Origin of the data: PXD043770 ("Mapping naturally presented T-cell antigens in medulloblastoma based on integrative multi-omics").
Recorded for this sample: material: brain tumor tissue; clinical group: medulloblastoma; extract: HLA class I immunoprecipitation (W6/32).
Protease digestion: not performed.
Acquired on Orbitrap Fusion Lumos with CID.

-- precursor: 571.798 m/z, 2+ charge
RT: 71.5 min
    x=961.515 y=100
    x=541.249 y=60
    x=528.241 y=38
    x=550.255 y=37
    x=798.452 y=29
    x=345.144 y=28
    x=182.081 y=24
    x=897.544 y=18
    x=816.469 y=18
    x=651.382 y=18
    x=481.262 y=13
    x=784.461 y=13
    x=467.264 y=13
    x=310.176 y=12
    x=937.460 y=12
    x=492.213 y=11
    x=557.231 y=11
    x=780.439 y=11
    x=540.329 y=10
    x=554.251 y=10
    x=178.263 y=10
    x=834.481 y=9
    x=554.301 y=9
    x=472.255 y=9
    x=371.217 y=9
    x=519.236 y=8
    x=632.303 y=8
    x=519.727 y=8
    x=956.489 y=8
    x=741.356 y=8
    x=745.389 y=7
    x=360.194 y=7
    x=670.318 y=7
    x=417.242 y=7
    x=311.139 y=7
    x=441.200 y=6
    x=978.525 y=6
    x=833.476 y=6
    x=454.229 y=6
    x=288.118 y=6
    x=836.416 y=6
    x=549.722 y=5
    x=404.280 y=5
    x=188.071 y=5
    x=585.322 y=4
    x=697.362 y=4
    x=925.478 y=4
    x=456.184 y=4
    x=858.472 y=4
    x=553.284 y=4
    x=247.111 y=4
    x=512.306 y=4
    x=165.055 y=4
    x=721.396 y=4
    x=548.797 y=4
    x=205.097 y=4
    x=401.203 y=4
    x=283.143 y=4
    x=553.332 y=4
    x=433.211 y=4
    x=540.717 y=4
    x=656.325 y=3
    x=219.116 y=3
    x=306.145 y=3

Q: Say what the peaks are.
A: 182.08 -> y1+, 345.14 -> y2+, 472.26 -> b8-H2O++, 481.26 -> b8++, 492.21 -> y3+, 651.38 -> b6+, 780.44 -> b7-H2O+, 798.45 -> b7+, 956.49 -> y7+, 961.52 -> b8+

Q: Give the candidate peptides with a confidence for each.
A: {"SVLHLTFYY": 0.99}
Likely co-fragmented peptide: M[+15.9949]VLTIFIKY/2 at m/z 572.33, with 247.11 -> b2+, 310.18 -> y2+, 360.19 -> b3+, 721.40 -> b6+, 784.46 -> y6+, 834.48 -> b7+, 897.54 -> y7+